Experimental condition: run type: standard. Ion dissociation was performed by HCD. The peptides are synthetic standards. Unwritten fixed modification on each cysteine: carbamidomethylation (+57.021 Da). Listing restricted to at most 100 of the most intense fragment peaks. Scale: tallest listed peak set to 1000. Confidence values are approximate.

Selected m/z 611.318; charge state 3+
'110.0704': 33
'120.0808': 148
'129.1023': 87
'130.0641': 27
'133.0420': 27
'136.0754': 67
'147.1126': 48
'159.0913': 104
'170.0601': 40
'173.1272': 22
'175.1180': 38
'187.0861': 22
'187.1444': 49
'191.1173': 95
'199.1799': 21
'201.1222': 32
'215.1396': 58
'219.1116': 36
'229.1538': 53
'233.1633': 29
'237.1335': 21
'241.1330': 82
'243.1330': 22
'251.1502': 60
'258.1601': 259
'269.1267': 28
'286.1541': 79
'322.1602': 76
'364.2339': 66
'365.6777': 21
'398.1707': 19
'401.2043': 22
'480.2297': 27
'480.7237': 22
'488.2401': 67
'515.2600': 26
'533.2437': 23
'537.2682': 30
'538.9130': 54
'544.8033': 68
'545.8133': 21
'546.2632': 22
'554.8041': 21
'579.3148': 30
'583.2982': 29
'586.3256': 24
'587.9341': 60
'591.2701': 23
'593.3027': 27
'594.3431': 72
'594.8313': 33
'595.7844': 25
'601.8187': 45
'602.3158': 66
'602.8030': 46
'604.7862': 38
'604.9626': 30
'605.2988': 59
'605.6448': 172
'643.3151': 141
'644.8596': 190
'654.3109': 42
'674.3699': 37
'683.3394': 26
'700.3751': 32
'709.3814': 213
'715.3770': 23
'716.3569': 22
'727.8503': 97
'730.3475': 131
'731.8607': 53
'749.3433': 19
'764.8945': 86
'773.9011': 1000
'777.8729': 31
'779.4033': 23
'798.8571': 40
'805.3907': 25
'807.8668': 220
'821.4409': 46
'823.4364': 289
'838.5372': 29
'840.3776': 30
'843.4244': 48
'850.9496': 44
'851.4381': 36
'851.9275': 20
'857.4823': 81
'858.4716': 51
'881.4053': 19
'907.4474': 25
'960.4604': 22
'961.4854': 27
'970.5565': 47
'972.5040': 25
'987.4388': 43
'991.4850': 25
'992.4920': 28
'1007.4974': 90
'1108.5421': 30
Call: WVEETVARFQSPNIR
Confidence in the match: firm, 99%
Modifications: none; Chemical formula: C82H126N24O24; Explained intensity: 44%; Cleavages seen: 8 of 14; Precursor neutral mass: 1830.932 Da; Residues the ladder does not order: A7-Q10, S11-I14
Peak assignments: {"120.0808": "immonium F", "159.0913": "immonium W", "173.1272": "internal TV-CO", "175.1180": "y1", "201.1222": "internal TV", "258.1601": "a2", "286.1541": "b2", "401.2043": "internal ETVA", "544.8033": "y9^2", "586.3256": "y5", "594.3431": "y10^2", "605.6448": "precursor-NH3^3", "644.8596": "y11^2", "700.3751": "y12-H2O^2", "709.3814": "y12^2", "764.8945": "y13-H2O^2", "773.9011": "y13^2", "823.4364": "y14^2"}